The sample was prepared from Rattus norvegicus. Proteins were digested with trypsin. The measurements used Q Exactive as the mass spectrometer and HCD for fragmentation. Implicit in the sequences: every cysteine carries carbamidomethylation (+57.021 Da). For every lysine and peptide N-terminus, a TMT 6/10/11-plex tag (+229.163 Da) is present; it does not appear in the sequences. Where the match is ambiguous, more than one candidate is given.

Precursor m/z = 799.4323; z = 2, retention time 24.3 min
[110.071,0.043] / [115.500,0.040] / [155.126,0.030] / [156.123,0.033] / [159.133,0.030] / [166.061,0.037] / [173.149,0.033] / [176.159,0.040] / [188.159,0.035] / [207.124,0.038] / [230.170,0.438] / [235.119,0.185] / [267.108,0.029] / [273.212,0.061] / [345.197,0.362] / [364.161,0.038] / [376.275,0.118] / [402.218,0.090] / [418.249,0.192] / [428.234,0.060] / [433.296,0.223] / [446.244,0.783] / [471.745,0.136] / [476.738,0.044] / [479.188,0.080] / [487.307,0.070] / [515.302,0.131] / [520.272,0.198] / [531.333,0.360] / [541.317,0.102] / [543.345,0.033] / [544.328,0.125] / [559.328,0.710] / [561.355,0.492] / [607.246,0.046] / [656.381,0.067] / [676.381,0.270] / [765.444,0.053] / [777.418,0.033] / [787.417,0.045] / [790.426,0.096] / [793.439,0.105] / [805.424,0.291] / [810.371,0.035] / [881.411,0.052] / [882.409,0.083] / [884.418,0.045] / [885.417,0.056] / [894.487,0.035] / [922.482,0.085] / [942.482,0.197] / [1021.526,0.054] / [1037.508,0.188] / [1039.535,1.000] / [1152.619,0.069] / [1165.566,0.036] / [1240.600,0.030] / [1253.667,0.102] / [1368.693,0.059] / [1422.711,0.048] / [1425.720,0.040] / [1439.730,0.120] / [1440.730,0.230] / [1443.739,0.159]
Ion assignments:
- 110.071: immonium H
- 207.124: internal PH-CO
- 230.170: whole tag
- 235.119: internal PH
- 267.108: internal HE
- 345.197: b1
- 364.161: internal PHE
- 376.275: y1
- 418.249: a2
- 428.234: b2-H2O
- 433.296: y2
- 446.244: b2
- 471.745: y6²⁺
- 479.188: internal PHED
- 520.272: y7²⁺
- 531.333: a3
- 541.317: b3-H2O
- 543.345: y3-H2O
- 544.328: y3-NH3
- 559.328: b3
- 561.355: y3
- 607.246: internal PHEDQ
- 656.381: b4
- 676.381: y4
- 765.444: a5
- 787.417: y5-H2O
- 790.426: p-H2O²⁺
- 793.439: b5
- 805.424: y5
- 894.487: a6
- 922.482: b6
- 942.482: y6
- 1021.526: y7-H2O
- 1037.508: b7
- 1039.535: y7
- 1152.619: y8
- 1165.566: b8
- 1253.667: y9
Matches:
1. DTLPHEDQGK | confident, 99%
Elemental formula: C63[13C]8H114N16[15N]2O23
Monoisotopic mass: 1596.8513 Da
Error: -0.8 ppm
Intensity explained: 82%
Bonds covered: 9 of 9
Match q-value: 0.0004
Residues the ladder does not order: none